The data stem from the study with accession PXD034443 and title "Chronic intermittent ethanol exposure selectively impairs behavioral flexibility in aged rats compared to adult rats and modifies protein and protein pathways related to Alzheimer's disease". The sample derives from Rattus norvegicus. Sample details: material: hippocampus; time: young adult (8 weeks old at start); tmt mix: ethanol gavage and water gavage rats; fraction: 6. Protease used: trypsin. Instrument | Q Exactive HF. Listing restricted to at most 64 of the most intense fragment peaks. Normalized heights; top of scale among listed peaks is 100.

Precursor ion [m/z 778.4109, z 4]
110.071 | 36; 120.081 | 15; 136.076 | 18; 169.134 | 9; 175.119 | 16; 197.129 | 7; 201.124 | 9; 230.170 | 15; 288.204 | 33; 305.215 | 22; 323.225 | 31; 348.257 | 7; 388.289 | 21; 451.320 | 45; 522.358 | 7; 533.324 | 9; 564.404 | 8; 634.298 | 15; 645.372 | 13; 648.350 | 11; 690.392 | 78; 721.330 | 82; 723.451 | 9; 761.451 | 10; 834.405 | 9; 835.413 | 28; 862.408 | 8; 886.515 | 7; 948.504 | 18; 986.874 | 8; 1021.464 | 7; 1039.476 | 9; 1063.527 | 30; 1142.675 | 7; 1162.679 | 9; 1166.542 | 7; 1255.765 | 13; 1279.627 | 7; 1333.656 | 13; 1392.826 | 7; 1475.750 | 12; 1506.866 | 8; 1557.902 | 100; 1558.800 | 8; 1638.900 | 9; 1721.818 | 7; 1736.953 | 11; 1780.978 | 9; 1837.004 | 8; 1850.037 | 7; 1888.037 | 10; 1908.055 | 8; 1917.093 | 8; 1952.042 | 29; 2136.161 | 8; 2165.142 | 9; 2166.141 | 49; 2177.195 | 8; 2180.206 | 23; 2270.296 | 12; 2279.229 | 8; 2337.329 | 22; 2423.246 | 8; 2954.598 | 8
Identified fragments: 110.071 = imm. H; 175.119 = y1; 288.204 = y2; 305.215 = tag ion; 634.298 = y5; 690.392 = b3; 721.330 = y6; 886.515 = b5
Ranking:
1. C(cam)PK(tmtpro)PVIAAIHGGC(cam)IGGGVDLISAC(cam)DIR [90%]
Calculated monoisotopic mass: 3109.6160 Da | Error: -0.5 ppm | Intensity explained: 26% | Cleavages seen: 6 of 26 | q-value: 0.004 | Organism: Rattus norvegicus | Order not fixed by the main ion series: C1-K3, P4-V5, I6-I21, A23-D25